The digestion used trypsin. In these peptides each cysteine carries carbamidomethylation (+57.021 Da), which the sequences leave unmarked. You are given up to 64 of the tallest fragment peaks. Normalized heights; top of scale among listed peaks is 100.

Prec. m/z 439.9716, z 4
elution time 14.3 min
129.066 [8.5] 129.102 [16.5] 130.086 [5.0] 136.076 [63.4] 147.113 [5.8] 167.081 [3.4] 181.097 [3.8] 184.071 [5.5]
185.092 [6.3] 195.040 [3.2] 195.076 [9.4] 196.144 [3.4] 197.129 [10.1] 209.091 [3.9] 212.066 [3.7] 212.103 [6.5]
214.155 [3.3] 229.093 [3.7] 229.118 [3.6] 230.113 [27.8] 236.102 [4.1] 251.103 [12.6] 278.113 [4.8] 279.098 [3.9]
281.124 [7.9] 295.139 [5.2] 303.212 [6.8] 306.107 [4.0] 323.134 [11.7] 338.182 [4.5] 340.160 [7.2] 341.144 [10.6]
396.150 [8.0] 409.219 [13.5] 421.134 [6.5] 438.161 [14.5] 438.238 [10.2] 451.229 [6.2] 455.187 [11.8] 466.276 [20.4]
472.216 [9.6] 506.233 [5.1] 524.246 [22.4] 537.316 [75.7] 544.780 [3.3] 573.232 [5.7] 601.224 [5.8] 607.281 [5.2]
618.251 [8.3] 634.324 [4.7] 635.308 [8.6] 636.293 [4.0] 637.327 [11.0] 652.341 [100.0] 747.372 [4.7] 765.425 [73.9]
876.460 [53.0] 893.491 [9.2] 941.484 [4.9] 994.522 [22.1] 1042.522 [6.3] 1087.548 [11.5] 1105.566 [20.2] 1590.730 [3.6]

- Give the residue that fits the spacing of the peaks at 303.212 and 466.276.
  gap=163.064; residue=tyrosine (Y); residue mass=163.063

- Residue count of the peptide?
  It has 14 residues.

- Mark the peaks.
  147.11 is y1 +K, 303.21 is y2 +R, 466.28 is y3 +Y, 537.32 is y4 +A, 652.34 is y5 +D, 765.43 is y6 +I, 893.49 is y7 +Q, 994.52 is y8 +T, 229.09 is b2 +NN, 472.22 is b4 +KD, 129.10 is y1-H2O, 130.09 is y1-NH3, 634.32 is y5-H2O, 635.31 is y5-NH3, 876.46 is y7-NH3, 438.24 is y7-H2O++, 1105.57 is y9-NH3, 212.07 is b2-NH3, 340.16 is b3-NH3, 455.19 is b4-NH3, 618.25 is b5-NH3, 212.10 is internal QT-H2O, 229.12 is internal ID, 230.11 is internal QT, 251.10 is internal DY-CO, 279.10 is internal DY, 506.23 is internal DAYR, 136.08 is immonium Y

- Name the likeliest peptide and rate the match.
  NNKDYQTQIDAYRK
Certainty: firm, 99%

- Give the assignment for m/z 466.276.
  At m/z 466.276: y3, corresponding to the last 3 residues (YRK), charge 1+.

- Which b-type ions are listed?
  b2 and b4.

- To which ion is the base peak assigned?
  That peak, m/z 652.341, is y5: the last 5 residues (DAYRK), charge 1+.

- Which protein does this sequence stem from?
  Eukaryotic translation initiation factor 3 subunit C (NIP1, A0A8S8ZJD4), residues 192 to 205.